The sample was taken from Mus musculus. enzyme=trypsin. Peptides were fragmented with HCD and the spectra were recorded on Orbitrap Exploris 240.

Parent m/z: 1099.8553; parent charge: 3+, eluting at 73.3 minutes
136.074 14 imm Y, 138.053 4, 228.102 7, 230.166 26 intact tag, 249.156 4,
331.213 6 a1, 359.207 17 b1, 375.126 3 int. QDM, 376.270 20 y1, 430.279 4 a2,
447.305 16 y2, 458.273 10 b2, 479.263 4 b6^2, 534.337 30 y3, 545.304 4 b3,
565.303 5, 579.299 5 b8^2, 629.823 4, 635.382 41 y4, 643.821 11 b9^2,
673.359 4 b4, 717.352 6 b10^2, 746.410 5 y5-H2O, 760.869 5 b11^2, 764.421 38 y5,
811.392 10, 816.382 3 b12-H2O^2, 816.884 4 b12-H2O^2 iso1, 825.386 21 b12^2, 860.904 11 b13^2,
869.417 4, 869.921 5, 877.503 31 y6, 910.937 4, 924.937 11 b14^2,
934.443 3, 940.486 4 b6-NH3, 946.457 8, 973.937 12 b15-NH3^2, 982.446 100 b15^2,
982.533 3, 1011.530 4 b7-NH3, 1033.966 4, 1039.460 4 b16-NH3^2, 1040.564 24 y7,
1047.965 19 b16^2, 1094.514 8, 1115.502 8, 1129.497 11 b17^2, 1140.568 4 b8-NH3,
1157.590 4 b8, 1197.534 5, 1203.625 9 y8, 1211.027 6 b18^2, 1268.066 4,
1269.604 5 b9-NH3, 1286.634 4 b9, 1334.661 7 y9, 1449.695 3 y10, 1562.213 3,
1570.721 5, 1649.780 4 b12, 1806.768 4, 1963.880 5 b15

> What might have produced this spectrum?
[TMT6plex]-EVSQQRAEEFSEAQDMYYLETSAK[TMT6plex], probability 99%

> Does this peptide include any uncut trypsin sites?
1, located after R6.

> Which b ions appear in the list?
b1, b2, b3, b4, b6, b8, b9, b10, b11, b12, b13, b14, b15, b16, b17 and b18.

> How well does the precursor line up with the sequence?
The error is -14.3 ppm relative to the theoretical m/z of 1099.8710.